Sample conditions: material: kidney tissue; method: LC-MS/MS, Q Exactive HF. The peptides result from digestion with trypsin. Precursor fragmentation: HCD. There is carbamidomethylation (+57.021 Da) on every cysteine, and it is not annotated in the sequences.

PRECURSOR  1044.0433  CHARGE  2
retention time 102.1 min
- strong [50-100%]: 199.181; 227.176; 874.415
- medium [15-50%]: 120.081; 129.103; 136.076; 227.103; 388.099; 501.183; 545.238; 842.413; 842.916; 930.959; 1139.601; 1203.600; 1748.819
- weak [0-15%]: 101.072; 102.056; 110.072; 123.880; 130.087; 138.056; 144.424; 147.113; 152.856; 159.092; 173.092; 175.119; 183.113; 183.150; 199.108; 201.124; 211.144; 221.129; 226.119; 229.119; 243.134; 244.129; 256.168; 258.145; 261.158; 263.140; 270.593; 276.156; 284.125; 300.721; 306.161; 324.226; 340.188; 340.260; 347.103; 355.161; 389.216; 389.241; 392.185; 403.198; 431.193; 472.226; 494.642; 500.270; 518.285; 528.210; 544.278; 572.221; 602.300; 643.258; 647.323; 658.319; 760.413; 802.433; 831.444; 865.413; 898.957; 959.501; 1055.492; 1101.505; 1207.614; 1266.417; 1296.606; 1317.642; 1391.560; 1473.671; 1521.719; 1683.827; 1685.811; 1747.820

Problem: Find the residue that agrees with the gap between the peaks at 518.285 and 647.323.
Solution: That is a gap of 129.038, so it matches glutamate (E) (residue mass 129.043).

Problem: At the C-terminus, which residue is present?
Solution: K, that is, lysine.

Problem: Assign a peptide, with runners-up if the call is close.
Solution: ILLPEGFNPM[Oxidation]QALEELEK, 0.99

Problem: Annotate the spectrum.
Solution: 874.415: y(15)++, 227.176: b(2)+, 199.181: a(2)+, 1203.600: y(10)+, 842.916: y(15)-CH4SO++ M+1, 1139.601: y(10)-CH4SO+, 930.959: y(16)++, 842.413: y(15)-CH4SO++, 545.238: int PEGFN, 227.103: int PE, 129.103: y(1)-H2O+, 1748.819: y(15)+ M+1, 120.081: Imm-F, 276.156: y(2)+, 284.125: int PEG, 1683.827: y(15)-CH4SO+, 431.193: int PEGF, 1747.820: y(15)+, 147.113: y(1)+, 831.444: y(7)+, 898.957: y(16)-CH4SO++, 258.145: y(2)-H2O+, 1317.642: y(11)+, 1521.719: y(13)+, 183.150: int LP-CO, 199.108: int PE-CO, 340.260: b(3)+, 211.144: int LP, 389.241: y(3)+, 959.501: y(8)+, 602.300: y(10)++, 647.323: y(5)+, 865.413: y(15)-H2O++, 340.188: int LPE, 760.413: y(6)+, 518.285: y(4)+, 243.134: int LE, 130.087: y(1)-NH3+, 101.072: Imm-Q, 500.270: y(4)-H2O+, 324.226: int LLP, 102.056: Imm-E

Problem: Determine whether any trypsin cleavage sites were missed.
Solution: No.

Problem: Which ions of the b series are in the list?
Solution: b2 and b3.